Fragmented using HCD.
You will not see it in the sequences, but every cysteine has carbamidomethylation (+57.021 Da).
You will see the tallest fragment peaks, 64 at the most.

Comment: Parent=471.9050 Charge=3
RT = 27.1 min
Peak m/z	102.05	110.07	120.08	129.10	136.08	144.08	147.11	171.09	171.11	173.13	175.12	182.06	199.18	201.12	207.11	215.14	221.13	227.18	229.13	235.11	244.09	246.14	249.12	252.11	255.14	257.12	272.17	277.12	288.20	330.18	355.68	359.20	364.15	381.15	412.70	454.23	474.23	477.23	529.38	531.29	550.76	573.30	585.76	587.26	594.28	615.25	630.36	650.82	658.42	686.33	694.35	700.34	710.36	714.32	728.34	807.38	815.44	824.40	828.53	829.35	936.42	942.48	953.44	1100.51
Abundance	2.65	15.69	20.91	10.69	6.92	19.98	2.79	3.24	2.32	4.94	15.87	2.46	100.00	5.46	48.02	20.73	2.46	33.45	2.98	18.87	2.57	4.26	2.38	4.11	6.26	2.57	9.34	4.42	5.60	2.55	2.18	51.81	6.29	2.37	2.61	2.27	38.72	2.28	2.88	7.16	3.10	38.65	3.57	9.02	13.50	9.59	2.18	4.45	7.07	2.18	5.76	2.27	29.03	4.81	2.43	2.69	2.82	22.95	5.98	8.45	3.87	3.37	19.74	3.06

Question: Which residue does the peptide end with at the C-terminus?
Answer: Arginine, symbol R.

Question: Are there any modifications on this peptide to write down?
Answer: No reportable modification.

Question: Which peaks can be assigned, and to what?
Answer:
ion	m/z
y1+ +R	175.12
y2+ +P	272.17
y3+ +S	359.20
y4+ +D	474.23
y5+ +V	573.30
y6+ +H	710.36
y6++	355.68
y7+ +N	824.40
y7++	412.70
y8+ +E	953.44
y8++	477.23
y9+ +F	1100.51
y9++	550.76
y10++ +S	594.28
y11++ +L	650.82
b2+ +IL	227.18
y2-NH3+	255.14
y7-NH3+	807.38
y8-NH3+	936.42
y10-NH3++	585.76
a2+	199.18
int. LS-CO	173.13
int. LS	201.12
int. SF-CO	207.11
int. SF	235.11
int. EN	244.09
int. FE-CO	249.12
int. NH	252.11
int. FE	277.12
int. SFE	364.15
int. ENH	381.15
imm(E)	102.05
imm(H)	110.07
imm(F)	120.08

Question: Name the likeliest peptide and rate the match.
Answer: ILSFENHVDSPR (prob. 0.90)

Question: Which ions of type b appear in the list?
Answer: b2.